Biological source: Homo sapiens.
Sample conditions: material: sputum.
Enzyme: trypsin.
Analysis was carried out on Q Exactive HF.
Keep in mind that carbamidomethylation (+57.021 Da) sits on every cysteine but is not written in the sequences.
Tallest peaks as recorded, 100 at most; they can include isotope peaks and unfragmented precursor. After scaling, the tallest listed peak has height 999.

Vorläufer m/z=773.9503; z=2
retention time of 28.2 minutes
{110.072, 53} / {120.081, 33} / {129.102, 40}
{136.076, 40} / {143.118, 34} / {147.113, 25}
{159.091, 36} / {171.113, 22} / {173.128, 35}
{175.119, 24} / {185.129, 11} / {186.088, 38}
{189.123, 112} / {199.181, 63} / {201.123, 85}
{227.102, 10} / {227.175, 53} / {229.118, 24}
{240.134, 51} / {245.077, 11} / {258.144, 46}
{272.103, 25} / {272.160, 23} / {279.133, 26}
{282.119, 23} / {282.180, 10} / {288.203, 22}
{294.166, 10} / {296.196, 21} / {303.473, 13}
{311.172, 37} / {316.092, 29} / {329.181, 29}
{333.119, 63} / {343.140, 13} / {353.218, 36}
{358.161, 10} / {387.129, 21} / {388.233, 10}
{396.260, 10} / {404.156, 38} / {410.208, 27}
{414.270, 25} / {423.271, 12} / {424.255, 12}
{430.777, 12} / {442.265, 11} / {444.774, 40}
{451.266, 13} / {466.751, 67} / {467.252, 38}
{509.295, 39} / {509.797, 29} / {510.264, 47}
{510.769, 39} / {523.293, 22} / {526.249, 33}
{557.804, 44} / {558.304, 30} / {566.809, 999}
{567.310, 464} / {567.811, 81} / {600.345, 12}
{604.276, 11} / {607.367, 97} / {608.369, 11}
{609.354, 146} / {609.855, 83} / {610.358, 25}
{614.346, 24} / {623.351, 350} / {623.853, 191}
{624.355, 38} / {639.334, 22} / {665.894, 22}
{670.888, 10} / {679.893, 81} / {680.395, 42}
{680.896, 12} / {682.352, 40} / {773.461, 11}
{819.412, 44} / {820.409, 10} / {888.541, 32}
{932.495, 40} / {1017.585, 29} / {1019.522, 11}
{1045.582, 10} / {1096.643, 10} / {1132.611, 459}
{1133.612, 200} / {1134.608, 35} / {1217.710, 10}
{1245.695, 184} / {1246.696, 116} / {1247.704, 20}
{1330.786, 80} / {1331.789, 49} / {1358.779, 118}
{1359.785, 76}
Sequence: LSLHRPALEDLLLG, very high
Mods: none
Molecular formula: C70H119N19O20
Monoisotopic mass: 1545.8879 Da
Precursor error: -1.2 ppm
Bond coverage: 9 of 13
Neutral mass: 1545.886 Da
Fragment annotation:
ion	m/z
imm H	110.072
y(2)-18	171.113
a(2)	173.128
internal AL	185.129
y(2)	189.123
internal LL-28	199.181
b(2)	201.123
internal LL	227.175
internal DL	229.118
internal ED	245.077
internal PAL	282.180
internal HR	294.166
b(3)-18	296.196
internal LED	358.161
b(7)^2+	388.233
a(4)	423.271
b(8)^2+	444.774
b(4)	451.266
b(9)^2+	509.295
b(9)^2+ 13C	509.797
internal PALED	526.249
b(10)-18^2+	557.804
b(10)-18^2+ 13C	558.304
b(10)^2+	566.809
b(10)^2+ 13C	567.310
b(10)^2+ 13C2	567.811
b(5)	607.367
b(5) 13C	608.369
b(11)-18^2+	614.346
b(11)^2+	623.351
b(11)^2+ 13C	623.853
b(11)^2+ 13C2	624.355
internal PALEDL	639.334
b(12)-18^2+	670.888
b(12)^2+	679.893
b(12)^2+ 13C	680.395
b(12)^2+ 13C2	680.896
b(8)	888.541
b(9)	1017.585
y(10)	1096.643
b(10)	1132.611
b(10) 13C	1133.612
b(10) 13C2	1134.608
b(11)	1245.695
b(11) 13C	1246.696
b(11) 13C2	1247.704
a(12)	1330.786
a(12) 13C	1331.789
b(12)	1358.779
b(12) 13C	1359.785